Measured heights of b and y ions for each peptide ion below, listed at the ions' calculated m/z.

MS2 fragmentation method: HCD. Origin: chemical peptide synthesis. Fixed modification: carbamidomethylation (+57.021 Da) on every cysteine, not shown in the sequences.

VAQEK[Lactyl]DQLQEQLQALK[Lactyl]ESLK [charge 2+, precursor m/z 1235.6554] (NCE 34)
147.1128 597 y(1)
171.1128 223 b(2)
299.1714 698 b(3)
347.2289 709 y(3)
428.2140 337 b(4)
476.2715 523 y(4)
628.3301 339 b(5)
676.3876 999 y(5)
789.4716 439 y(6)
860.5088 822 y(7)
1101.6514 545 y(9)
1229.7100 326 y(10)
1486.8112 326 y(12)
1599.8953 350 y(13)

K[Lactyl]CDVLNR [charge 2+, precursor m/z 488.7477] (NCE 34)
175.1190 243 y(1)
289.1619 147 y(2)
361.1540 4 b(2)
402.2459 278 y(3)
501.3144 461 y(4)
616.3413 999 y(5)

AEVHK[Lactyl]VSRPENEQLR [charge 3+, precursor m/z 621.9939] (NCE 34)
175.1190 110 y(1)
201.0870 275 b(2)
288.2030 14 y(2)
300.1554 14 b(3)
416.2616 46 y(3)
437.2143 91 b(4)
443.2249 26 y(7)^2
490.2696 41 b(8)^2
521.2755 39 y(8)^2
545.3042 9 y(4)
564.7914 185 y(9)^2
603.3173 9 b(10)^2
614.3256 501 y(10)^2
637.3304 71 b(5)
659.3471 55 y(5)
660.3387 23 b(11)^2
714.3837 999 y(11)^2
724.8600 20 b(12)^2
736.3988 30 b(6)
782.9131 783 y(12)^2
788.3897 17 y(6)
788.8893 27 b(13)^2
823.4308 13 b(7)
832.4474 344 y(13)^2
845.4314 8 b(14)^2
885.4424 165 y(7)
896.9686 34 y(14)^2
979.5320 11 b(8)

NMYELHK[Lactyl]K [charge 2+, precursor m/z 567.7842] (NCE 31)
147.1128 999 y(1)
246.0907 459 b(2)
299.1896 23 y(4)^2
347.2289 377 y(2)
363.7109 43 y(5)^2
409.1540 157 b(3)
445.2425 264 y(6)^2
484.2878 453 y(3)
494.7315 54 b(7)^2
510.7628 172 y(7)^2
538.1966 58 b(4)
597.3719 153 y(4)
651.2807 8 b(5)
726.4145 481 y(5)
788.3396 7 b(6)
889.4778 793 y(6)
988.4557 6 b(7)
1020.5182 91 y(7)

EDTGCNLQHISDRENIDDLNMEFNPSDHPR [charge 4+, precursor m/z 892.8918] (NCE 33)
175.1190 380 y(1)
245.0768 101 b(2)
272.1717 189 y(2)
354.6748 422 y(6)^2
409.2306 440 y(3)
411.6963 82 y(7)^2
524.2576 88 y(4)
611.2896 191 y(5)
708.3423 999 y(6)
822.3853 240 y(7)
885.3790 171 b(15)^2
969.4537 474 y(8)
1056.9480 336 b(18)^2
1098.4963 175 y(9)
1113.4900 214 b(19)^2
1170.5115 525 b(20)^2

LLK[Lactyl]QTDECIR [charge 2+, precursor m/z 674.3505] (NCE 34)
175.1190 999 y(1)
227.1754 120 b(2)
288.2030 358 y(2)
346.6552 165 y(5)^2
427.2915 75 b(3)
530.7526 132 b(8)^2

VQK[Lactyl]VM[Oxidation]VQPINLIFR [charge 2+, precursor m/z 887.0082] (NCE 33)
175.1190 251 y(1)
228.1343 259 b(2)
322.1874 144 y(2)
428.2504 833 b(3)
435.2714 107 y(3)
527.3188 127 b(4)
548.3555 54 y(4)
662.3984 114 y(5)
674.3542 101 b(5)
773.4226 45 b(6)
775.4825 29 y(6)
837.4740 30 y(13)^2
872.5353 999 y(7)
1000.5938 554 y(8)
1099.6622 413 y(9)
1246.6976 323 y(10)
1345.7661 189 y(11)
1545.8822 76 y(12)

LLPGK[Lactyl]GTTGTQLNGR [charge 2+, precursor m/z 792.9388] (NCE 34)
175.1190 132 y(1)
227.1754 56 b(2)
232.1404 63 y(2)
346.1833 107 y(3)
459.2674 92 y(4)
587.3260 50 y(5)
602.8177 49 y(11)^2
631.3284 23 y(12)^2
679.8548 999 y(13)^2
688.3737 62 y(6)
745.3951 242 y(7)
846.4428 277 y(8)
947.4905 206 y(9)
1004.5120 729 y(10)
1204.6281 129 y(11)
1261.6495 273 y(12)
1358.7023 331 y(13)

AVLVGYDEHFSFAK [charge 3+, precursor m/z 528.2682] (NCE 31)
147.1128 999 y(1)
171.1128 601 b(2)
183.1128 60 y(3)^2
218.1499 438 y(2)
284.1969 238 b(3)
365.2183 141 y(3)
433.2138 50 y(7)^2
440.2867 36 b(5)
452.2504 157 y(4)
490.7273 111 y(8)^2
572.2589 145 y(9)^2
599.3188 196 y(5)
600.7697 380 y(10)^2
603.3501 14 b(6)
609.7931 9 b(11)^2
650.3038 447 y(11)^2
683.3273 3 b(12)^2
706.8459 170 y(12)^2
718.3770 33 b(7)
736.3777 160 y(6)
847.4196 4 b(8)
865.4203 56 y(7)
980.4472 176 y(8)
1143.5105 23 y(9)
1200.5320 243 y(10)
1299.6005 14 y(11)

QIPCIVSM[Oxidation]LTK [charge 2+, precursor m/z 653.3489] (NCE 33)
147.1128 498 y(1)
242.1499 532 b(2)
248.1605 270 y(2)
361.2445 105 y(3)
508.2799 171 y(4)
595.3120 719 y(5)
694.3804 733 y(6)
807.4645 999 y(7)

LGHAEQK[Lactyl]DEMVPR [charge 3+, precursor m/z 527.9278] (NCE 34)
136.5895 25 y(2)^2
171.1128 48 b(2)
175.1190 332 y(1)
186.1237 21 y(3)^2
272.1717 805 y(2)
308.1717 282 b(3)
316.1653 12 y(5)^2
371.2401 487 y(3)
379.2088 251 b(4)
418.7167 76 b(7)^2
473.7368 18 y(7)^2
476.2302 99 b(8)^2
502.2806 925 y(4)
508.2514 332 b(5)
540.7515 39 b(9)^2
602.2874 9 y(9)^2
631.3232 824 y(5)
636.3100 550 b(6)
746.3502 999 y(6)
836.4261 132 b(7)
946.4662 100 y(7)
951.4531 159 b(8)
1080.4956 128 b(9)
1211.5361 32 b(10)
1274.6045 8 y(10)

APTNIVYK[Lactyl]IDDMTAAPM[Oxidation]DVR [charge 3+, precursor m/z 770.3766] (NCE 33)
169.0972 82 b(2)
175.1190 294 y(1)
270.1448 79 b(3)
274.1874 867 y(2)
317.1549 349 y(5)^2
352.6734 78 y(6)^2
384.1878 111 b(4)
389.2143 77 y(3)
480.2635 171 b(8)^2
497.2718 416 b(5)
596.3402 415 b(6)
633.3025 999 y(5)
704.3396 508 y(6)
759.4036 271 b(7)
775.3767 620 y(7)
876.4244 515 y(8)
959.5197 397 b(8)
1007.4648 91 y(9)
1072.6038 139 b(9)
1122.4918 109 y(10)
1187.6306 105 b(10)
1237.5188 125 y(11)
1302.6576 184 b(11)
1350.6028 62 y(12)

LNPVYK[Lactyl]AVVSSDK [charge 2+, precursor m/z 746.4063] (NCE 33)
147.1128 165 y(1)
228.1343 436 b(2)
262.1397 56 y(2)
325.1870 69 b(3)
349.1718 89 y(3)
424.2554 32 b(4)
436.2038 335 y(4)
453.2505 7 y(8)^2
534.7822 105 y(9)^2
535.2722 249 y(5)
584.3164 16 y(10)^2
587.3188 18 b(5)
632.8428 588 y(11)^2
634.3406 194 y(6)
705.3777 511 y(7)
905.4938 381 y(8)
1068.5571 999 y(9)
1167.6256 228 y(10)
1264.6783 520 y(11)
1378.7213 18 y(12)

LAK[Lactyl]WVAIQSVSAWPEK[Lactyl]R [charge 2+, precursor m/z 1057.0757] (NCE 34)
175.1190 309 y(1)
185.1284 70 b(2)
375.2350 304 y(2)
385.2445 880 b(3)
504.2776 28 y(3)
566.2933 22 y(9)^2
571.3239 228 b(4)
601.3304 999 y(4)
628.3559 92 b(11)^2
670.3923 204 b(5)
741.4294 165 b(6)
787.4097 334 y(5)
854.5134 51 b(7)
858.4468 182 y(6)
945.4789 551 y(7)
1044.5472 205 y(8)
1131.5793 476 y(9)
1259.6378 718 y(10)
1372.7219 432 y(11)
1443.7590 931 y(12)
1542.8275 327 y(13)
1728.9067 191 y(14)